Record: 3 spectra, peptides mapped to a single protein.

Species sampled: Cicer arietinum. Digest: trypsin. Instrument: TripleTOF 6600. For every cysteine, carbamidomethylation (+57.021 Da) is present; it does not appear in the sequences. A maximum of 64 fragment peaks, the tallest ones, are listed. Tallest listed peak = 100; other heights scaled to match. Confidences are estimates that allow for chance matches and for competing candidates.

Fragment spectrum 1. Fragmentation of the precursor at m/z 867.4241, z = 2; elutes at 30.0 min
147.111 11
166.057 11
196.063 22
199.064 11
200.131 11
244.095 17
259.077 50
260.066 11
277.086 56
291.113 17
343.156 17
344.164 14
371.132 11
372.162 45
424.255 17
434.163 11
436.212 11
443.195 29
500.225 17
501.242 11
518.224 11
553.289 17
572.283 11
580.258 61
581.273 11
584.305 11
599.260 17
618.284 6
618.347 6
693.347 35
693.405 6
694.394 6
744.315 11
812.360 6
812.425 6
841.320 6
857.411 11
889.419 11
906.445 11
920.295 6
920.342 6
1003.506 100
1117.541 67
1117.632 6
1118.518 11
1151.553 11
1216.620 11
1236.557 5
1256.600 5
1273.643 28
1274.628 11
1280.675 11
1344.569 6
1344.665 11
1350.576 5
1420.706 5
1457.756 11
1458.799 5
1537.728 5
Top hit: EM[Oxidation]LAGVNPNVICCLK
Conf.: 99%
Alternatives: none in contention
Identified fragments: 147.111 (y1 +K) | 580.258 (y4 +CCL) | 693.347 (y5 +I) | 906.445 (y7 +NV) | 1003.506 (y8 +P) | 1117.541 (y9 +N) | 1216.620 (y10 +V) | 1273.643 (y11 +G) | 1344.665 (y12 +A) | 1457.756 (y13 +L) | 277.086 (b2 +EM[Oxidation]) | 518.224 (b5 +LAG) | 889.419 (y7-NH3) | 1256.600 (y11-NH3) | 259.077 (b2-H2O) | 372.162 (b3-H2O) | 443.195 (b4-H2O) | 500.225 (b5-H2O) | 424.255 (int PNVI) | 744.315 (int PNVICC)

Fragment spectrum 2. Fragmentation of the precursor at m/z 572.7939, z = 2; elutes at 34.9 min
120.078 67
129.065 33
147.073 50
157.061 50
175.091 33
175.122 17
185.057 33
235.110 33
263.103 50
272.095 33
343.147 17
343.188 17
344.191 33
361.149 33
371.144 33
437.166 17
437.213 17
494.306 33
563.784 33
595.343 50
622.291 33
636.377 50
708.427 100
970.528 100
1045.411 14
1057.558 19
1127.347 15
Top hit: SSDFLTYALK
Conf.: 90%
Alternatives: none in contention
Identified fragments: 494.306 (y4) | 595.343 (y5 +T) | 708.427 (y6 +L) | 970.528 (y8 +DF) | 1057.558 (y9 +S) | 437.166 (b4) | 157.061 (b2-H2O) | 563.784 (p-H2O(2+)) | 235.110 (int YA) | 263.103 (int DF) | 120.078 (F immonium)

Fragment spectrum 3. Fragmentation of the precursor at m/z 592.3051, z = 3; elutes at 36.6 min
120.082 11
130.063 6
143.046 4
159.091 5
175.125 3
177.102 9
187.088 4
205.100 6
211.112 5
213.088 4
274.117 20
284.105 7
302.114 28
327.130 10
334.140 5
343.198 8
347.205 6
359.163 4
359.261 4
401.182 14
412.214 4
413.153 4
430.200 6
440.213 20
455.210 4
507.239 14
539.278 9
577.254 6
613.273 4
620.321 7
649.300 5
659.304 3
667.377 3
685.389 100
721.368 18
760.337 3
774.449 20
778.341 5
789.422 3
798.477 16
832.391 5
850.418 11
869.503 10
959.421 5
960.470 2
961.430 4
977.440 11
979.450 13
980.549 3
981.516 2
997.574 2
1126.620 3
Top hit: DWVFTEQALPNDLVK
Conf.: 99%
Alternatives: none in contention
Identified fragments: 359.261 (y3 +LVK) | 685.389 (y6 +PND) | 343.198 (y6(2+)) | 798.477 (y7 +L) | 869.503 (y8 +A) | 997.574 (y9 +Q) | 1126.620 (y10 +E) | 302.114 (b2 +DW) | 401.182 (b3 +V) | 649.300 (b5 +FT) | 778.341 (b6 +E) | 977.440 (b8 +QA) | 667.377 (y6-H2O) | 980.549 (y9-NH3) | 284.105 (b2-H2O) | 760.337 (b6-H2O) | 959.421 (b8-H2O) | 274.117 (a2) | 327.130 (int PND) | 440.213 (int LPND) | 120.082 (F immonium) | 159.091 (W immonium)

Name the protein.
Lipoxygenase (LOC101491283, A0A1S2XBN2).

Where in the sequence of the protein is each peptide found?
SSDFLTYALK (272-281), EMLAGVNPNVICCLK (371-385), DWVFTEQALPNDLVK (596-610).

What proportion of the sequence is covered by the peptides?
40 of 861 residues (5%).